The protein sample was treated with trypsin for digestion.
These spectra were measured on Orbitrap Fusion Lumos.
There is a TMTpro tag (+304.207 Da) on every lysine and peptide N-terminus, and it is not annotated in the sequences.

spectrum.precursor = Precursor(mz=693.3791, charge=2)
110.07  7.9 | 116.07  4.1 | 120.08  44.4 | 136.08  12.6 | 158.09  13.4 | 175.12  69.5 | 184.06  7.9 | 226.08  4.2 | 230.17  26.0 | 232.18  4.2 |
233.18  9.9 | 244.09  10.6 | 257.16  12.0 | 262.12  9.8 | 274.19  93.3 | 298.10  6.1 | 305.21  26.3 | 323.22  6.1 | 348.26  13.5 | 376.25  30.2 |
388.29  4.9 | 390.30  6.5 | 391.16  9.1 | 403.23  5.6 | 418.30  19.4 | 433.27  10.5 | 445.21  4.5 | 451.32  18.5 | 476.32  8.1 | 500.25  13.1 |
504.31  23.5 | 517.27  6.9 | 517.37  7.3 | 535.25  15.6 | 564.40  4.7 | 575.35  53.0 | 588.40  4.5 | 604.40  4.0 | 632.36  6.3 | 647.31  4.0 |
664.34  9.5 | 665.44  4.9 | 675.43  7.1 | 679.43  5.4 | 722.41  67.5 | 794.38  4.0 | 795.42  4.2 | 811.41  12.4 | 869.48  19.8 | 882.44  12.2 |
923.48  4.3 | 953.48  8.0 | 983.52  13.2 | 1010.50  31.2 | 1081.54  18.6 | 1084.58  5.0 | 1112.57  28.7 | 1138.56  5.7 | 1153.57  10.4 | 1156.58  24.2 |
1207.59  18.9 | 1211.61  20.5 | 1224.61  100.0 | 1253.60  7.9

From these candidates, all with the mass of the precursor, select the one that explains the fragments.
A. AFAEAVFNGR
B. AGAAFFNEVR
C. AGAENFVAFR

B.

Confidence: almost certain
Ion assignments:
120.08  F immonium
158.09  y1-NH3
175.12  y1
226.08  int NE-H2O
244.09  int NE
257.16  y2-NH3
262.12  int FN
274.19  y2
305.21  tag ion
348.26  a1
376.25  b1
391.16  int FNE
403.23  y3
433.27  b2
476.32  a3
500.25  y4-NH3
504.31  b3
517.27  y4
575.35  b4
647.31  y5-NH3
664.34  y5
722.41  b5
794.38  y6-NH3
811.41  y6
869.48  b6
882.44  y7
953.48  y8
983.52  b7
1010.50  y9
1084.58  a8
1112.57  b8